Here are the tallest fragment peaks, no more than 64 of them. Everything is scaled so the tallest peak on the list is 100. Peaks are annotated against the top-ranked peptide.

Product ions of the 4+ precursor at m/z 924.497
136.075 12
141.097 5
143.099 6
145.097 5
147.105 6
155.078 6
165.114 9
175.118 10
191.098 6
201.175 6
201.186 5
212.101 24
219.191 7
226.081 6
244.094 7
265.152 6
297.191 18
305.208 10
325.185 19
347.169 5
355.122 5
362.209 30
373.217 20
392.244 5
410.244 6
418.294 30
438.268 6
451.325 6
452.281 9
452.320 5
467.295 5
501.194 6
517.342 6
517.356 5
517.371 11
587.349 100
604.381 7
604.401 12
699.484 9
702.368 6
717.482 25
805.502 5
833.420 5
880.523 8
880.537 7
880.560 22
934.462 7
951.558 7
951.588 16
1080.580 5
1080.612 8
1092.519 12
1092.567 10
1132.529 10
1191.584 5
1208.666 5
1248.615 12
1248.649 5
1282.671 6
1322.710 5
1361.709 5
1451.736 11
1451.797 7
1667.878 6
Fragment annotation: {"y1": 175.118, "y5": 587.349, "y6": 702.368, "y7": 833.420, "y8": 934.462, "y10": 1092.519, "y11": 1191.584, "y12": 1248.615, "y13": 1361.709, "b1": 418.294, "b2": 517.371, "b3": 604.401, "b4": 717.482, "b5": 880.537, "b6": 951.588, "b7": 1080.612, "b8": 1208.666, "b9": 1322.710, "b10": 1451.797, "y17-18": 1667.878, "b4-18": 699.484, "int(PGG)": 212.101, "int(NE-18)": 226.081, "int(NE)": 244.094, "int(AVPG)": 325.185, "int(QFA)": 347.169, "int(PGGLI)": 438.268, "int(EQNE)": 501.194, "Imm-Y": 136.075}
Possible sequences:
#1 (itraq8)-IVSLYAEQNELQFAVPGGLIGVGTTMDPTLTR (99%)
Elemental formula: C158[13C]7H268N41[15N]O51S
Theoretical neutral mass: 3693.9595 Da
Explained intensity: 57%
From protein: protein-synthesizing GTPase (Ahy_A03g010985, A0A445DP66)
Residues the ladder does not order: L11-L19, G23-T24, P28-T31

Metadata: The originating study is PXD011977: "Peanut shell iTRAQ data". The biological source of the sample is Arachis hypogaea. Recorded for this sample: run type: fraction series; material: shell; extract: high-pH reversed-phase peptide fraction; itraq channels: mixed treatment conditions. The sample was digested using trypsin. Spectrometer: TripleTOF 5600.